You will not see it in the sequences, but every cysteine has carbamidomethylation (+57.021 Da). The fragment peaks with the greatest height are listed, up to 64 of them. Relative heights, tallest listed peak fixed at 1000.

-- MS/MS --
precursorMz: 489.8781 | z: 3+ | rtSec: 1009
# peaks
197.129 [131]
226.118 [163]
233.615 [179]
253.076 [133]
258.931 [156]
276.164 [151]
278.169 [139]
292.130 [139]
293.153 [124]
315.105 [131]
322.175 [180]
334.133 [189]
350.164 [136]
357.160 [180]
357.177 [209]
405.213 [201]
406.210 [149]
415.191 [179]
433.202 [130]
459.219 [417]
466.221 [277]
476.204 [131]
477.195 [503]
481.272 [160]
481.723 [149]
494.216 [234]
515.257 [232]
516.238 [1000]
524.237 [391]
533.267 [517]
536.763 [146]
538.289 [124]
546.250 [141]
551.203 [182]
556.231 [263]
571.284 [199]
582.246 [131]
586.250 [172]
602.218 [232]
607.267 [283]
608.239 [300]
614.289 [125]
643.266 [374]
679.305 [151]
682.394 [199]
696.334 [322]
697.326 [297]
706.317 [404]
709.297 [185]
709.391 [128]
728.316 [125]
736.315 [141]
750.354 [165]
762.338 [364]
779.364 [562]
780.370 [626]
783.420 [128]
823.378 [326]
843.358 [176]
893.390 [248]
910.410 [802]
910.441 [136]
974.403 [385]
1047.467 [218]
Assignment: CPVHMM(+15.99)YQETR (confidence 0.95)
Modified residues: oxidation on M6; Monoisotopic mass: 1466.6105 Da; Mass error: +1.4 ppm; Share of listed intensity explained: 39%; Bonds covered: 7 of 10; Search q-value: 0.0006; Protein match: Antithrombin-III (serpinc1, A0A8D0D527); Position in protein: 262-272; Neutral mass: 1466.612 Da; Order not fixed by the main ion series: C1-V3, T10-R11
Labelled peaks:
- 276.164: y2
- 357.160: b3
- 405.213: y3
- 466.221: a4
- 476.204: b4-H2O
- 494.216: b4
- 515.257: y4-H2O
- 516.238: y4-NH3
- 524.237: y8-CH4SO^2+
- 533.267: y4
- 556.231: y8^2+
- 679.305: y5-NH3
- 696.334: y5
- 779.364: y6-CH4SO
- 843.358: y6
- 910.410: y7-CH4SO
- 974.403: y7
- 1047.467: y8-CH4SO

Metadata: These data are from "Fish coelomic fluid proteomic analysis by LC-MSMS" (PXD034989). Proteins were digested with trypsin. The instrument used was timsTOF Pro.